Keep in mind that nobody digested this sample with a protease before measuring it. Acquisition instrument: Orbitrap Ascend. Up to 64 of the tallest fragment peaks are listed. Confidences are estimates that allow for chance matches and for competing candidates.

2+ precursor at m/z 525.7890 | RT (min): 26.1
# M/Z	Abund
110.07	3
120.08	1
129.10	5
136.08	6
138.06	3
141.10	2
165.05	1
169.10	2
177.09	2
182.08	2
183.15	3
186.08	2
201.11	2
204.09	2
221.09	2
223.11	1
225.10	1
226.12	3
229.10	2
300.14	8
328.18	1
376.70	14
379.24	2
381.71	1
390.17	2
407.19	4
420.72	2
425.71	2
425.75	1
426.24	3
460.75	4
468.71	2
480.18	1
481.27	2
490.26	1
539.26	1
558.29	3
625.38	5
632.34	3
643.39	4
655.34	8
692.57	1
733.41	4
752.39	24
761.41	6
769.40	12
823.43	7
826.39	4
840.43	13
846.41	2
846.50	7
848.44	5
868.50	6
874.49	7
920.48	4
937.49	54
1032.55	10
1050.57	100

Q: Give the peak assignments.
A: H immonium 110.07; y2+ 177.09; a2+ 183.15; y8++ 420.72; b9++ 481.27; y6+ 632.34; a7+ 733.41; b7+ 761.41; y7+ 769.40; y8+ 840.43; a8+ 846.50; b8+ 874.49; y9+ 937.49; precursor+ 1050.57

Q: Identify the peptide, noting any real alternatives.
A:
#1 LPAHREGISA	99%

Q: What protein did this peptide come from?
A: WD repeat- and FYVE domain-containing protein 4 (WDFY4, Q6ZS81), residues 3020 to 3029.

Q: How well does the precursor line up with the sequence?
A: With a calculated m/z of 525.7882, the error comes to +1.6 ppm.